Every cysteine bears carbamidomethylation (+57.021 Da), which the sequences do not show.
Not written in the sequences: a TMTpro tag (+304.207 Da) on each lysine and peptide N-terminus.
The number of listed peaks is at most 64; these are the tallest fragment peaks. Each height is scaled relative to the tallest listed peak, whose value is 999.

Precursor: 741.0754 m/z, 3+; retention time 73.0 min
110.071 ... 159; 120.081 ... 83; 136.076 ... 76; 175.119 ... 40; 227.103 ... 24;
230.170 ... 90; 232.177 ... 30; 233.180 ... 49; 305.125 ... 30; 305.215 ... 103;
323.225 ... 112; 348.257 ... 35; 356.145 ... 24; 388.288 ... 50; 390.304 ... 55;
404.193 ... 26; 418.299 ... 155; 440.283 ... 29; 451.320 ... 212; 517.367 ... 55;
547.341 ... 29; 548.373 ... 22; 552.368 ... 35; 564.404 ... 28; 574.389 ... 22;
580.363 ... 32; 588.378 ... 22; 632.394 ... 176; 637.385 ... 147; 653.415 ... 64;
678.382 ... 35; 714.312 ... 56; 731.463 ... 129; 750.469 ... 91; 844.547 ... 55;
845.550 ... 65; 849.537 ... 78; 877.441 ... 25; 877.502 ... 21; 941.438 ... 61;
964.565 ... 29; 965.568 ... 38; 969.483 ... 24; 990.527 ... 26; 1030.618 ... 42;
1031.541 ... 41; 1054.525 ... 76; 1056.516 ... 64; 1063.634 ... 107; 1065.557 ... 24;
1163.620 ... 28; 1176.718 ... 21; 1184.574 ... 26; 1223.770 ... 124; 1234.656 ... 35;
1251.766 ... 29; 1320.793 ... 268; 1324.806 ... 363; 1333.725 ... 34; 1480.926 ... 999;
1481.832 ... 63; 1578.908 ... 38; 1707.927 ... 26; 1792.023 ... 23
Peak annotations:
y1	451.320
y2	552.368
y3	653.415
b3	714.312
b5	941.438
b6	1054.525
b5-CH4SO	877.441
b6-CH4SO	990.527
whole tag	305.215
Call: DM[Oxidation]M[Oxidation]LNIINSSITTK (0.90)
Elemental formula: C82[13C]14H167N19[15N]4O31S2
Calculated mass: 2220.1991 Da
Precursor error: +2.4 ppm
Precursor neutral mass: 2220.204 Da
Order not shown by the fragments: D1-M3, L4-N5, I7-I11

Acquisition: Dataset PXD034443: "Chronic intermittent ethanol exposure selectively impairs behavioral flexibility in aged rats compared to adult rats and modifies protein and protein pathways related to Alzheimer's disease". organism=Rattus norvegicus. Sample details: material: hippocampus; time: aged (70 weeks old at start); tmt mix: ethanol gavage and water gavage rats; fraction: 6. Protein cleavage by trypsin. Which instrument? Q Exactive HF.